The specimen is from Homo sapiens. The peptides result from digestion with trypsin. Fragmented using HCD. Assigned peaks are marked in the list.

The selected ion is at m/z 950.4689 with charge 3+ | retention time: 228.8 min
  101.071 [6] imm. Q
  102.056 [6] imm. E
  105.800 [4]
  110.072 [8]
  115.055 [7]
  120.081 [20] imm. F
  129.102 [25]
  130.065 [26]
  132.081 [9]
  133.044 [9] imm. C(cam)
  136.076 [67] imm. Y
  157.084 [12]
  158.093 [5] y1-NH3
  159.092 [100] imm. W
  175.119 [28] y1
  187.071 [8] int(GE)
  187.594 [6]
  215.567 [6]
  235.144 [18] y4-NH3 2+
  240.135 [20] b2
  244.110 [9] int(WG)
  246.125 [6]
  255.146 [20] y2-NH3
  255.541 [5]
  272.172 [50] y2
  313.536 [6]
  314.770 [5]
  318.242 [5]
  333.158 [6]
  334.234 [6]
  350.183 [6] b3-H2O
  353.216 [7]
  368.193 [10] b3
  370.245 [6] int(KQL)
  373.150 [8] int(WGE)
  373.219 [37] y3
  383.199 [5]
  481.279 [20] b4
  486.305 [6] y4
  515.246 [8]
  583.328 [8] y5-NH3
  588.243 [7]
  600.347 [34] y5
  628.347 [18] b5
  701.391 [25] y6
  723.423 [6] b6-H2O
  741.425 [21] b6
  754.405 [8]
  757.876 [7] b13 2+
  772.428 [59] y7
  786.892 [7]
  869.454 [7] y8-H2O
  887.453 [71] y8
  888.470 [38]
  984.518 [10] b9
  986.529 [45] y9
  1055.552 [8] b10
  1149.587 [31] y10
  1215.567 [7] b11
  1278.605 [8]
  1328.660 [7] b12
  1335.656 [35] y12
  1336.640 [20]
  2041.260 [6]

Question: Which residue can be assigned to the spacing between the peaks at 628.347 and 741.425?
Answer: Here the gap is 113.078, a match for leucine or isoleucine (L/I) with its residue mass of 113.084.

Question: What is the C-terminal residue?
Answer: It is arginine (R).

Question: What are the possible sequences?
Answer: [-17.0265]-QKQLFIGGEAC[+57.0215]LWGEYVDATNLTPR
Chance of being right: 0.99

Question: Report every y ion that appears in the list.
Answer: y1, y2, y3, y4, y5, y6, y7, y8, y9, y10 and y12.

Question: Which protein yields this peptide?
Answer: Beta-hexosaminidase subunit beta (HEXB, P07686), residues 477 to 501.